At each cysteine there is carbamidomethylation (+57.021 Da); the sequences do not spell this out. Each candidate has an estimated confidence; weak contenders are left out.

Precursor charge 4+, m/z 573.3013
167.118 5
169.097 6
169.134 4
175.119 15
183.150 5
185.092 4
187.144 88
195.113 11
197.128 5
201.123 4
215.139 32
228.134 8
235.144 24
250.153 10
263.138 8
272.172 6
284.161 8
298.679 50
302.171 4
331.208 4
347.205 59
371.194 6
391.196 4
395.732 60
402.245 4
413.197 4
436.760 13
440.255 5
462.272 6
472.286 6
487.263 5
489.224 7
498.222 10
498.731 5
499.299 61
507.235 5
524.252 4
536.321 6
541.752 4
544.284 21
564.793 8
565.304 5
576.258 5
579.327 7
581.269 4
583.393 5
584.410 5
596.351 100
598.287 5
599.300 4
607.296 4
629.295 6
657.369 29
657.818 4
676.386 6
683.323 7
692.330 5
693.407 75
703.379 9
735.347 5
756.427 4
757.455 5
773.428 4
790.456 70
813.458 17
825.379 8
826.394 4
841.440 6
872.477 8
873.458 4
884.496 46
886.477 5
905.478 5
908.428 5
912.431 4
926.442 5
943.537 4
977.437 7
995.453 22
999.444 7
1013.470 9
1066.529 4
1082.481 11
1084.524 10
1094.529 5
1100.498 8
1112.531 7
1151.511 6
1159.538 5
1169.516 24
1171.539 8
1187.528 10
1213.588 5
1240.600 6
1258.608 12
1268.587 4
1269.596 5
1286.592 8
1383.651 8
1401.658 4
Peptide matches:
* TLSSPSNRPSGETSVPPPPAVGR | almost certain
Precursor error: +2.1 ppm | Cleavages seen: 12 of 22 | From protein: Ataxin-2-like protein (ATXN2L, Q8WWM7) | Organism: Homo sapiens | Measured neutral mass: 2289.176 Da | Order not fixed by the main ion series: T1-L2, S4-E12, V21-G22
Peak annotations: 167.118 (int. PP-CO), 169.097 (int. PA), 175.119 (y1), 185.092 (int. SP), 187.144 (a2), 195.113 (int. PP), 197.128 (b2-H2O), 201.123 (int. LS), 215.139 (b2), 228.134 (int. AVG), 250.153 (y5(2+)), 284.161 (b3-H2O), 298.679 (y6(2+)), 302.171 (b3), 331.208 (y3), 347.205 (y7(2+)), 371.194 (b4-H2O), 395.732 (y8(2+)), 402.245 (y4), 462.272 (int. PPPAV), 499.299 (y5), 579.327 (y6-NH3), 596.351 (y6), 598.287 (b12-H2O(2+)), 607.296 (b12(2+)), 657.818 (b13(2+)), 692.330 (b14-H2O(2+)), 693.407 (y7), 773.428 (y8-NH3), 790.456 (y8), 1066.529 (b11-H2O), 1213.588 (b12), 1383.651 (b14-H2O), 1401.658 (b14)

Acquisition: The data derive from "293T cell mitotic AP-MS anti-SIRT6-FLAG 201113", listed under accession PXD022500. The biological source of the sample is Homo sapiens. Sample details: strain: HEK293T; material: cells; treatment: paclitaxel (mitotic arrest); time: mitosis; medium: DMEM with 10% fetal bovine serum; extract: anti-FLAG immunoprecipitation, in-gel digest. Digestion protease: trypsin. Instrument: Q Exactive HF, HCD.